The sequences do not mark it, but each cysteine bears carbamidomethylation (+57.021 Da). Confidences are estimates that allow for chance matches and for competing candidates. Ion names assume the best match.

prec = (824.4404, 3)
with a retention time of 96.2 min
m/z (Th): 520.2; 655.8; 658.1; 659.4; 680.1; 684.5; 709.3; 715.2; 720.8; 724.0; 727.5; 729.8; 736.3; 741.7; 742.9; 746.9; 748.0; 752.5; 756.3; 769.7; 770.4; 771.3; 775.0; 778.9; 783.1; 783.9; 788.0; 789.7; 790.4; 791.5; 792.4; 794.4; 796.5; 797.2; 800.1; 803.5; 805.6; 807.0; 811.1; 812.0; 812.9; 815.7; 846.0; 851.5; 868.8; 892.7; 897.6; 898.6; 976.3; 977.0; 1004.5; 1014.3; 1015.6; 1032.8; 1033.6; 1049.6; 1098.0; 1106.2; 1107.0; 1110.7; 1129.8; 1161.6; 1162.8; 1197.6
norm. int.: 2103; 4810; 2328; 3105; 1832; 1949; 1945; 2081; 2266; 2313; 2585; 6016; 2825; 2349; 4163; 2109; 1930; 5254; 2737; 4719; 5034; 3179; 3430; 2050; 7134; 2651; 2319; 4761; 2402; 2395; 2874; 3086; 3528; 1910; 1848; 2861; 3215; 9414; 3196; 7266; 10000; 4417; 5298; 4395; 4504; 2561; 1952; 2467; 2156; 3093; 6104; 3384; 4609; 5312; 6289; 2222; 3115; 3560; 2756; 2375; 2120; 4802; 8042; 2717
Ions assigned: 729.8 (b14++); 752.5 (y12++); 655.8 (b13++); 1161.6 (y9); 868.8 (b16++); 851.5 (y7); 1014.3 (y8); 811.1 (b15++); 736.3 (y6); 756.3 (b8); 1197.6 (b12); 520.2 (y4)
First choice: KVDAGADVIVTQLFYDTDIFLK [99%]
Calculated mass: 2470.2995 Da
Error: -0.1 ppm
Bond coverage: 8 of 21
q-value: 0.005
Order not shown by the fragments: K1-V8, I9-V10, T11-Q12, T17-D18, I19-K22

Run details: Proteins were subjected to digestion with trypsin. Acquired with CID fragmentation. Expect fragment mass errors of up to 0.5 m/z.